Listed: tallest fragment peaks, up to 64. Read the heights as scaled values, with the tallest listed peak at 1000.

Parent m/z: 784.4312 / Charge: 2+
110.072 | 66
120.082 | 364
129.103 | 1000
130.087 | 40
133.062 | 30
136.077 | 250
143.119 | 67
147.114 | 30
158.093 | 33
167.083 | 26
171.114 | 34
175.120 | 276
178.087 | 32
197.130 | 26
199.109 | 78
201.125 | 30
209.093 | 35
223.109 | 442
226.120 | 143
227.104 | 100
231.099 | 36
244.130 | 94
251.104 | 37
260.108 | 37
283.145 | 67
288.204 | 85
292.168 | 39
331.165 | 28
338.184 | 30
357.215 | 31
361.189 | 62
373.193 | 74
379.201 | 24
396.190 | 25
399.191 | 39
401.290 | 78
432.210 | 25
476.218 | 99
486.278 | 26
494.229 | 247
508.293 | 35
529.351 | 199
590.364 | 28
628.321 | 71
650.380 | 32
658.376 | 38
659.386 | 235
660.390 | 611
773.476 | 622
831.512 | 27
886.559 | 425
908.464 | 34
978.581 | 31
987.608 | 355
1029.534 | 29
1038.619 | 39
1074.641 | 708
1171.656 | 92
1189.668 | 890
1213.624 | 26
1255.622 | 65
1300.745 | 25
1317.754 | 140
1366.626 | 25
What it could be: {"SYKDSTLIMQLLR": "confident"}
Formula: C69H118N18O21S
Theoretical neutral mass: 1566.8440 Da
Precursor mass error: +2.5 ppm
Matched intensity: 69%
Order taken from the database: S1-Y2
Marked peaks: 136.08 immonium Y; 158.09 y1-NH3; 175.12 y1; 223.11 a2; 244.13 KD internal; 251.10 b2; 260.11 MQ internal; 288.20 y2; 292.17 YK internal; 331.17 KDS internal; 361.19 b3-H2O; 373.19 IMQ internal; 379.20 b3; 401.29 y3; 432.21 KDST internal; 476.22 b4-H2O; 486.28 LIMQ internal; 494.23 b4; 529.35 y4; 650.38 y11-H2O++; 659.39 y11++; 660.39 y5; 773.48 y6; 886.56 y7; 987.61 y8; 1074.64 y9; 1171.66 y10-H2O; 1189.67 y10; 1300.75 y11-NH3; 1317.75 y11

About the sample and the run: organism=Homo sapiens. Fragmentation = HCD.